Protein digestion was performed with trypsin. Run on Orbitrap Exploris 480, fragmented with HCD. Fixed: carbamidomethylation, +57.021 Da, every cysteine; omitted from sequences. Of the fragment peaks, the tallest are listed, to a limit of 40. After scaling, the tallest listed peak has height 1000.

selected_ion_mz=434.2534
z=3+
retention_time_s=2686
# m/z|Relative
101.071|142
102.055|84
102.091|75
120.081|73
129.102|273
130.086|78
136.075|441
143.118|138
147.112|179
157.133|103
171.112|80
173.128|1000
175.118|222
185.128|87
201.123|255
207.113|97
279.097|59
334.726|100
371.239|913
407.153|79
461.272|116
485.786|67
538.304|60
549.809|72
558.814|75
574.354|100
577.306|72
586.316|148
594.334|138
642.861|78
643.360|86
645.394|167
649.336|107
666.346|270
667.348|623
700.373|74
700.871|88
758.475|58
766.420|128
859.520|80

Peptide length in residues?
Its length is 12 residues.

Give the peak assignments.
y1: 147.112
y4: 461.272
y5: 574.354
y6: 645.394
y7: 758.475
y8: 859.520
y10(2+): 558.814
y11(2+): 594.334
b2: 185.128
y1-18: 129.102
y1-17: 130.086
y9-17(2+): 485.786
y10-18(2+): 549.809
a2: 157.133
imm Q: 101.071
imm E: 102.055

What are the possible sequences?
IAEQTLALGKEK
Match confidence: almost certain, 99%

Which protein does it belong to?
TolC family protein (DWZ32_07910, A0AB37MF12, Bacteroides intestinalis), residues 357 to 368; number of other genes with the same peptide: 2.

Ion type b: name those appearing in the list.
b2.

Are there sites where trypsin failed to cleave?
1 left uncut: after K10.